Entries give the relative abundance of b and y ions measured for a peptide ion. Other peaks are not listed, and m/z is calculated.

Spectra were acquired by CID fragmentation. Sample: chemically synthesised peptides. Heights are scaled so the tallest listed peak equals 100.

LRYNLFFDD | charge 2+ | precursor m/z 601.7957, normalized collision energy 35
249.072 14 y2
270.192 4 b2
396.140 21 y3
404.229 3 b6^2
433.256 3 b3
477.763 13 b7^2
535.277 100 b8^2
543.209 31 y4
545.254 21 y8^2
547.299 8 b4
656.293 3 y5
660.383 30 b5
770.336 2 y6
807.451 48 b6
933.399 6 y7
954.520 32 b7
1069.547 4 b8
1089.500 2 y8

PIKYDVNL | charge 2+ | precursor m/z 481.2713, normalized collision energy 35
211.144 22 b2
246.145 36 y2
309.168 3 b5^2
339.239 12 b3
345.213 7 y3
358.703 12 b6^2
376.203 7 y6^2
415.724 100 b7^2
460.240 15 y4
502.302 5 b4
617.329 20 b5
623.304 7 y5
716.398 75 b6
751.398 78 y6
830.441 19 b7
864.483 14 y7

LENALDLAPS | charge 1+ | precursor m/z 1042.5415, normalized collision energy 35
428.214 1 b4
541.298 1 b5
615.335 1 y6
656.325 3 b6
769.409 12 b7
840.446 100 b8
937.499 12 b9

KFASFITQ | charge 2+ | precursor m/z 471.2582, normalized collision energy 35
147.076 22 y1
248.124 79 y2
276.171 6 b2
347.208 14 b3
361.208 24 y3
398.224 7 b7^2
434.240 41 b4
508.277 12 y4
581.308 31 b5
595.309 19 y5
666.346 6 y6
694.392 100 b6
795.440 77 b7
813.414 1 y7